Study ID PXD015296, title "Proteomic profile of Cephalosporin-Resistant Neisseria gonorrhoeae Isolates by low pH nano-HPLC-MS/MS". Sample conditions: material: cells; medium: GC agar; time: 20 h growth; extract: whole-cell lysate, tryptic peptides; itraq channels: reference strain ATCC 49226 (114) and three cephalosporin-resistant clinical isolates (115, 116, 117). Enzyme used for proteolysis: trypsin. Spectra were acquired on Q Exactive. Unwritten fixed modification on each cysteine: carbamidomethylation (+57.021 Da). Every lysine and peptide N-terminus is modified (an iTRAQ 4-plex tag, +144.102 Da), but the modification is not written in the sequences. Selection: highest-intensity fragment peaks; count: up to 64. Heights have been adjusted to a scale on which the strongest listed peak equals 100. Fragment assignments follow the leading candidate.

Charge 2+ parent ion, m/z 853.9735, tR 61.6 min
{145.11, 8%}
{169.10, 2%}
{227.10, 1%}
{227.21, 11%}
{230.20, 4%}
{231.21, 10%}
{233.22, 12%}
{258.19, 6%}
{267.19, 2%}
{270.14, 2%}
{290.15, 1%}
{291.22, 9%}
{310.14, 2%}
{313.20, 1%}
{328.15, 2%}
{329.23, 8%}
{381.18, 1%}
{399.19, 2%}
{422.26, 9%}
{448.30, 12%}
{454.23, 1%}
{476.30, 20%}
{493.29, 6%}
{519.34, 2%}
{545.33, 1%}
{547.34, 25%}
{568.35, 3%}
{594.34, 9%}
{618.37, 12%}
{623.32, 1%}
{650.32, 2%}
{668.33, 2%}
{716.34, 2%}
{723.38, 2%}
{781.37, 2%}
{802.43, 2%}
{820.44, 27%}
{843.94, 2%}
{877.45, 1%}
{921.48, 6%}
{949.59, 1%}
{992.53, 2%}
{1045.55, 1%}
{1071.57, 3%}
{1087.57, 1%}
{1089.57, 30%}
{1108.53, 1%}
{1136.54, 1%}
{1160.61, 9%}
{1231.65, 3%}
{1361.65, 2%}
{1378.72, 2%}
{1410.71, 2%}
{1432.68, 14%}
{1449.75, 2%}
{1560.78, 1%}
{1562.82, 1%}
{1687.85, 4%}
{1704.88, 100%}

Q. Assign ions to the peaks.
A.
145.11 intact tag
169.10 int AP
227.10 int PE
230.20 a1
258.19 b1
270.14 int PAT
290.15 int AFA
291.22 y1
310.14 int TPE-H2O
328.15 int TPE
329.23 b2
399.19 int ATPE
422.26 y2
448.30 a3
476.30 b3
493.29 y3
519.34 a4
547.34 b4
594.34 y4
618.37 b5
723.38 y5
802.43 y6-H2O
820.44 y6
921.48 y7
1071.57 y9-H2O
1089.57 y9
1160.61 y10
1231.65 y11
1378.72 y12
1449.75 y13

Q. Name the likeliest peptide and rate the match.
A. IAFAAPATPETAMK
Posterior probability: 0.99